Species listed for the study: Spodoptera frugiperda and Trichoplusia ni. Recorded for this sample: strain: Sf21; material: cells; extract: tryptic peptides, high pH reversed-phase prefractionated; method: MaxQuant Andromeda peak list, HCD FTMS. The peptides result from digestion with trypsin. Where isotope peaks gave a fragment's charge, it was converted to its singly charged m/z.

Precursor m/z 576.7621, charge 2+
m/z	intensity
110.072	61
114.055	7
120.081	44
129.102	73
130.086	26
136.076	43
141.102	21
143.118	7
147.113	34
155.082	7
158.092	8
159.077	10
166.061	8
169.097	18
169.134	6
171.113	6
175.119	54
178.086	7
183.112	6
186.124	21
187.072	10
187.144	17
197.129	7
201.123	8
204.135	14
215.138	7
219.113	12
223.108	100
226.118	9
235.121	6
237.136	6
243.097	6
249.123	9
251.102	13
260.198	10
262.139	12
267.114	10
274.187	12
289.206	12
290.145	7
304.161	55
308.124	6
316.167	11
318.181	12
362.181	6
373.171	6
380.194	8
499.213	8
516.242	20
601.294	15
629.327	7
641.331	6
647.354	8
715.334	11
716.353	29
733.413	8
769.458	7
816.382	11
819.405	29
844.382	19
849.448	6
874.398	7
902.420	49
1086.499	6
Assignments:
136.076  immonium Y
158.092  y1-NH3
175.119  y1
223.108  a2
251.102  b2
304.161  y2
308.124  b3
499.213  y4-NH3
516.242  y4
629.327  y5
716.353  y6
902.420  y8
Candidates, best first:
* SYGESLPDER (confidence 99%)
Modifications: none | Mass error: +0.1 ppm | Backbone bonds with an ion: 7 of 9 | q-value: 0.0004 | Observed mass: 1151.510 Da | Residues whose order the peaks leave open: S1-Y2, P7-D8